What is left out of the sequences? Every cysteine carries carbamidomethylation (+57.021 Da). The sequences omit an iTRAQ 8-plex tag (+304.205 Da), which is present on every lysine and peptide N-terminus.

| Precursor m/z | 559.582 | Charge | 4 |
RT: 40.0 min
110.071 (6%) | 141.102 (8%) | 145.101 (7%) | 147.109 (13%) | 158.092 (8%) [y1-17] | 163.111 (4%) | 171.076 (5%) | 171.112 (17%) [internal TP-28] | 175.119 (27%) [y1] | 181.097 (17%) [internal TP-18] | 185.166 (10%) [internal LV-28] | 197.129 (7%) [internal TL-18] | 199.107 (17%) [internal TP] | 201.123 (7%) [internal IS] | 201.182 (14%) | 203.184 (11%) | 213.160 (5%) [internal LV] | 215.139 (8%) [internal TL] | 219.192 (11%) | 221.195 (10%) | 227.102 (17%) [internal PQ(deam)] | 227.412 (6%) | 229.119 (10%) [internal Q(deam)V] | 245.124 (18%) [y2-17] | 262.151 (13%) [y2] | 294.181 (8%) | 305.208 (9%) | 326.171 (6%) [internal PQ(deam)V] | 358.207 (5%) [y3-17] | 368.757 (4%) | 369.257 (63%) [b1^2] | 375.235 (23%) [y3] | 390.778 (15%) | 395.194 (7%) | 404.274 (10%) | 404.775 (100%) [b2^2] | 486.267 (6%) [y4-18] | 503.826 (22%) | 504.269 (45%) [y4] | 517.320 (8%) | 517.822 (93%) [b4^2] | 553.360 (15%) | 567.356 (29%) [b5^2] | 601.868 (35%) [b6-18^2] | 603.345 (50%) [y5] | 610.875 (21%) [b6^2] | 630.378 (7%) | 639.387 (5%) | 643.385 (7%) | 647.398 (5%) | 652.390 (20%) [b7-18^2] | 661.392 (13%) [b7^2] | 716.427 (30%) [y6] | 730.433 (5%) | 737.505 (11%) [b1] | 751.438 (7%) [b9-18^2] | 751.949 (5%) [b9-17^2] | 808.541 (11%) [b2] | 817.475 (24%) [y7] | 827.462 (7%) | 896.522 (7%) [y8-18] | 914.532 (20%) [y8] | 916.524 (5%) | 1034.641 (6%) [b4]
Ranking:
#1 KAPQ(deam)VSTPTLVEISR (confidence 98%)
Molecular formula: C85[13C]14H171N25[15N]2O30
Explained intensity: 78%
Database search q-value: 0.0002
Measured neutral mass: 2234.299 Da

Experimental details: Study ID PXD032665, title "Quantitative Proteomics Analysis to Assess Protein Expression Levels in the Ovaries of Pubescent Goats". In terms of species, the sample is from Capra hircus. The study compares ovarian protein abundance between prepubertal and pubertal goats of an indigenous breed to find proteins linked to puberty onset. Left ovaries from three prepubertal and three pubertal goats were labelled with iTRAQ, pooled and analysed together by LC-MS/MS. The sample: strain: Anhui white goat; material: ovary; itraq mix: prepubertal and pubertal ovaries. The digesting enzyme was trypsin. What were the spectra measured on? Q Exactive HF.